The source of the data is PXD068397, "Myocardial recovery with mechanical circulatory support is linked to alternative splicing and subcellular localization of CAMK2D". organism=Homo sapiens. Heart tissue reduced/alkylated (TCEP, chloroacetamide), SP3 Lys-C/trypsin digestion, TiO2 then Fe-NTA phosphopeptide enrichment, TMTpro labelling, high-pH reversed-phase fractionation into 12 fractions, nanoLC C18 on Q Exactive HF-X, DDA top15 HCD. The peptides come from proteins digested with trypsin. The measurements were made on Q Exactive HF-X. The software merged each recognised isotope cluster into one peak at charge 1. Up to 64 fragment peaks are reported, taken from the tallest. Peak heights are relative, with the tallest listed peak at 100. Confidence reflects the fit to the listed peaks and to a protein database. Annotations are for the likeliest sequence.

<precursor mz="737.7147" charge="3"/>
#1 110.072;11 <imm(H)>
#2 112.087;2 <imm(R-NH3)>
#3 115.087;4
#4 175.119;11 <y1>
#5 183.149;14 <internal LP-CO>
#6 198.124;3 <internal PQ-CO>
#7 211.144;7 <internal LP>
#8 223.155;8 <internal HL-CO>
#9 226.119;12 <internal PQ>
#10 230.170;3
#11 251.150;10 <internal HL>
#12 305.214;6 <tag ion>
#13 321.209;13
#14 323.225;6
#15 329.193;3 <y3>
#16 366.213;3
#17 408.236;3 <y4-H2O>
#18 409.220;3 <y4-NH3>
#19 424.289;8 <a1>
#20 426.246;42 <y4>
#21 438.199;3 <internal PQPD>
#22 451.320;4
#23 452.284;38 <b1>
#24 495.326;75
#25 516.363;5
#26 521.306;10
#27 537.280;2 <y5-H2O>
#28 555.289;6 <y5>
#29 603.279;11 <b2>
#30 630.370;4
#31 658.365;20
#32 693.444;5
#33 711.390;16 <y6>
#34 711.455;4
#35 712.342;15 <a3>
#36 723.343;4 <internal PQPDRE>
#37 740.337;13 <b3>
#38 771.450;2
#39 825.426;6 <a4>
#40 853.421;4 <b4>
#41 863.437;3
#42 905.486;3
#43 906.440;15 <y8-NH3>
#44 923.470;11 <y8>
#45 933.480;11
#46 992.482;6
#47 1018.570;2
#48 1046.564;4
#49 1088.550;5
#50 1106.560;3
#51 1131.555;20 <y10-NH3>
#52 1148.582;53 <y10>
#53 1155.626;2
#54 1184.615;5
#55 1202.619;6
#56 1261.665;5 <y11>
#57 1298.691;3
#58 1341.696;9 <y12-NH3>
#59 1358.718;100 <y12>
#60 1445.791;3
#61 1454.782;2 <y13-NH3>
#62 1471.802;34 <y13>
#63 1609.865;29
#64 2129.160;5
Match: [TMTpro]-FC[Trioxidation]HLPIPQPDREPPGR
Probability correct: 0.90
Elemental formula: C91[13C]7H152N26[15N]2O28S
Precursor mass error: -0.2 ppm
Intensity explained: 67%
Protein match: Latent-transforming growth factor beta-binding protein 2 (LTBP2, Q14767)
Residues: 426-441
Neutral mass: 2210.122 Da